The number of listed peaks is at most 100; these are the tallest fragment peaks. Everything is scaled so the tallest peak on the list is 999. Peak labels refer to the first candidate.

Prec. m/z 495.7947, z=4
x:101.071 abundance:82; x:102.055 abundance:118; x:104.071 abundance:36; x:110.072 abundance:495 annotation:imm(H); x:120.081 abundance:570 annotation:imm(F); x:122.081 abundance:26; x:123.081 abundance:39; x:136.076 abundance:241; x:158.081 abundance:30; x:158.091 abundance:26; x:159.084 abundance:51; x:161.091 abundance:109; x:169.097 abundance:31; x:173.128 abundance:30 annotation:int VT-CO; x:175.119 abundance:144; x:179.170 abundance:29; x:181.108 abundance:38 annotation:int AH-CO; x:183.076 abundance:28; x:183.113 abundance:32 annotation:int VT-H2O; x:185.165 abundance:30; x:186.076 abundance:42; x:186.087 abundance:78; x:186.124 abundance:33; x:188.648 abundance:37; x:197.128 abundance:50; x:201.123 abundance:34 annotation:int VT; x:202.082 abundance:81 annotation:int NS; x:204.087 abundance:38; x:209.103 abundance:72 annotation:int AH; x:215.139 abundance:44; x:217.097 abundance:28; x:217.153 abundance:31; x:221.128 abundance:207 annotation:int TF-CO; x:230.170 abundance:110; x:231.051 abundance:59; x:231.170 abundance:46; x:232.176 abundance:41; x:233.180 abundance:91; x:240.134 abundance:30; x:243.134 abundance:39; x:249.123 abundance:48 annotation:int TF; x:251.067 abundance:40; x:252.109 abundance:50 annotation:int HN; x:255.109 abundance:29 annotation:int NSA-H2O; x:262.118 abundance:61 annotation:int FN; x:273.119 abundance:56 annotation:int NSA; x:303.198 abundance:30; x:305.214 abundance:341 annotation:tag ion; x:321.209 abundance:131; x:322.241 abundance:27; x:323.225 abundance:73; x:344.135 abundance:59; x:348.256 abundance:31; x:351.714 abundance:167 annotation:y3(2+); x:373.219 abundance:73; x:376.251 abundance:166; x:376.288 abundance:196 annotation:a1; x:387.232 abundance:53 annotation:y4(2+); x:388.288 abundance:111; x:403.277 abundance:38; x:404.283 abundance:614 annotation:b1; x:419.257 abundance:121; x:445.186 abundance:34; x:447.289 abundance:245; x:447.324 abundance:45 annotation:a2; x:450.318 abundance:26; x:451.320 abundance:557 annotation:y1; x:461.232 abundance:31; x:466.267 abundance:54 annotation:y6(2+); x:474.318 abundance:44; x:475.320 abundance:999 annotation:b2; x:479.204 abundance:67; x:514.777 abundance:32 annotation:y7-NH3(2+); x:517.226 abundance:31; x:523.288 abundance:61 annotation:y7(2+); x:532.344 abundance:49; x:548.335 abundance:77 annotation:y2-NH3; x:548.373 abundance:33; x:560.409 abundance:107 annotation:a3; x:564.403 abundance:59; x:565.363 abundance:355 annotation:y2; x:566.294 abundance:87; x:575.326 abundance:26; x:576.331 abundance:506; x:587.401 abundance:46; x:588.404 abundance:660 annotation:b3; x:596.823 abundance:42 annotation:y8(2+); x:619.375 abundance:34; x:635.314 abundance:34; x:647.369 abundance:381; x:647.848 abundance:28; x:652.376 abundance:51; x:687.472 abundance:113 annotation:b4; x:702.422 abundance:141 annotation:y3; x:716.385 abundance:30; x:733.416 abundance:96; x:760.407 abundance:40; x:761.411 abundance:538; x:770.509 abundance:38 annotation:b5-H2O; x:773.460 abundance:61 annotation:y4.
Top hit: (tmtpro)-VALVTFNSAAHNK(tmtpro) (very high, 99%)
Formula: C77[13C]14H148N20[15N]4O24
Theoretical neutral mass: 1979.1449 Da
Mass error: +2.4 ppm
Measured neutral mass: 1979.150 Da

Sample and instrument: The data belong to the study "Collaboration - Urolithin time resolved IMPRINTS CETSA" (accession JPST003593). The sample was taken from Homo sapiens. Sample conditions: strain: HEK293; material: cells; fraction: 2. Proteins were proteolysed with trypsin. Acquisition: HCD on Q Exactive.